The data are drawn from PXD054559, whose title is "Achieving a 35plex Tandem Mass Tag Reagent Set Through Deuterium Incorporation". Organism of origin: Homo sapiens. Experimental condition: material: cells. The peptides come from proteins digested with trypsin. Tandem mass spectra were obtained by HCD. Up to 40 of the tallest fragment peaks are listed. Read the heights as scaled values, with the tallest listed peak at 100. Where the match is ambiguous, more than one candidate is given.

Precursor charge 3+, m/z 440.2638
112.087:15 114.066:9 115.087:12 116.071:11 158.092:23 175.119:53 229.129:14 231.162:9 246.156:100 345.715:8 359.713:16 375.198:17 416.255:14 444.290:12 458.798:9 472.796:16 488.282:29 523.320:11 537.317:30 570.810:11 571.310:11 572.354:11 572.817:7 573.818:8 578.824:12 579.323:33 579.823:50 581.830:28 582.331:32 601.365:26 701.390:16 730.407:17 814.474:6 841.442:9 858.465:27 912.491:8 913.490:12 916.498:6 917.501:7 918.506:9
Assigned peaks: imm(R-17) 112.087, y1-17 158.092, y1 175.119, y2-17 229.129, b1^2 231.162, y2 246.156, b3^2 359.713, y3 375.198, b4^2 416.255, b5^2 472.796, y4 488.282, b6^2 537.317, y5 601.365, b3-17 701.390, y6 730.407, b4-17 814.474, y7-17 841.442, y7 858.465
Possible peptides: {"(+304.21)-RQELLEAR": "99%"}
Mods: a TMTpro tag on the N-terminus; Molecular formula: C50[13C]7H100N16[15N]2O17; Calculated mass: 1317.7689 Da; Mass error: +0.5 ppm; Explained intensity: 58%; Bond coverage: 7 of 7; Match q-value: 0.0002; Neutral mass: 1317.770 Da; Order taken from the database: none